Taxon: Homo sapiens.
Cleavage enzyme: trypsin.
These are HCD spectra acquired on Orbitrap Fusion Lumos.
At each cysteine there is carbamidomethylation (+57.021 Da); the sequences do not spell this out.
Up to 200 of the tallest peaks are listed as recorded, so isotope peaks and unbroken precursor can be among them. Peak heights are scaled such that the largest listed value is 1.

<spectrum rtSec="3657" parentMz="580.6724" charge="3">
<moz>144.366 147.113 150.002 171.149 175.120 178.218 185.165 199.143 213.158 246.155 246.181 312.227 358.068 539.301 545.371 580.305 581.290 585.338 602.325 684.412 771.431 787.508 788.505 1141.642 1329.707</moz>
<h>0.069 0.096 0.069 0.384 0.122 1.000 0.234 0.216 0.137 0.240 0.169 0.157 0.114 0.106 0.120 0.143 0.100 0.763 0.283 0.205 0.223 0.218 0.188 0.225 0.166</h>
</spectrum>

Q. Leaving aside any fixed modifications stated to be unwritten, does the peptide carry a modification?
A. Yes, the following: a diglycine remnant of ubiquitin on K10.

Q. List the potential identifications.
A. VVLVTSGGTK[+114.0429]VPLEAR (confidence 99%)

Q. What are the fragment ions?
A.
171.149 → a2
175.120 → y1
185.165 → VL-CO internal
199.143 → b2
213.158 → VL internal
246.155 → y2
312.227 → b3
585.338 → y5
684.412 → y6
771.431 → y14(2+)
1141.642 → y10
1329.707 → y12

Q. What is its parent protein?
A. Phosphopantothenate--cysteine ligase (PPCS, Q9HAB8), residues 37 to 52.

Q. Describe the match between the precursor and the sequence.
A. The error is +0.7 ppm relative to the theoretical m/z of 580.6720.

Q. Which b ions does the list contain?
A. b2 and b3.